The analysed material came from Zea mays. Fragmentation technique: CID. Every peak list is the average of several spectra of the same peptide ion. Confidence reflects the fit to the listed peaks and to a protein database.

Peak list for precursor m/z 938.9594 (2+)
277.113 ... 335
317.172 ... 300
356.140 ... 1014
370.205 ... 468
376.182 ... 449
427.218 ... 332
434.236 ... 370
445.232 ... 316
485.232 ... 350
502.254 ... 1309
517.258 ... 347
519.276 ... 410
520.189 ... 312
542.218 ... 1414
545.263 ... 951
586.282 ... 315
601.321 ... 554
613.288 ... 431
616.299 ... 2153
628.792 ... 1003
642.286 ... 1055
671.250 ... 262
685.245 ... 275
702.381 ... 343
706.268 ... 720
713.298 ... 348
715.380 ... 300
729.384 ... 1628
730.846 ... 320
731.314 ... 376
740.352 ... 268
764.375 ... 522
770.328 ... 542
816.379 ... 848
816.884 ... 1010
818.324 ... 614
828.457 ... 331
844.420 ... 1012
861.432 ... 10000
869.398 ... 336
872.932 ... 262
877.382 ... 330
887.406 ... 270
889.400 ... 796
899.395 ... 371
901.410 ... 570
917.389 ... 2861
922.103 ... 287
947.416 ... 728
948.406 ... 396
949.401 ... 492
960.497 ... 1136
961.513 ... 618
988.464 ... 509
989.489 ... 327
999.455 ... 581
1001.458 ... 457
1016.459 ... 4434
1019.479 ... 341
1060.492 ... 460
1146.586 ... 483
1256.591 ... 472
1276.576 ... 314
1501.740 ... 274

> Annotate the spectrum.
317.172 [y3 +ALN] | 445.232 [y4 +Q] | 502.254 [y5 +G] | 601.321 [y6 +V] | 764.375 [y7 +Y] | 861.432 [y8 +P] | 960.497 [y9 +V] | 1146.586 [y10 +W] | 277.113 [b2 +EF] | 376.182 [b3 +V] | 731.314 [b6 +PEE] | 917.389 [b7 +W] | 1016.459 [b8 +V] | 1276.576 [b10 +PY] | 427.218 [y4-H2O] | 485.232 [y5-NH3] | 844.420 [y8-NH3] | 713.298 [b6-H2O] | 899.395 [b7-H2O] | 889.400 [a7] | 988.464 [a8] | 356.140 [int PEE] | 370.205 [int GQAL] | 542.218 [int PEEW] | 545.263 [int PYVGQ] | 616.299 [int PYVGQA] | 961.513 [y9 M+1]

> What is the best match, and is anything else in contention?
EFVPEEWVPYVGQALN (99%)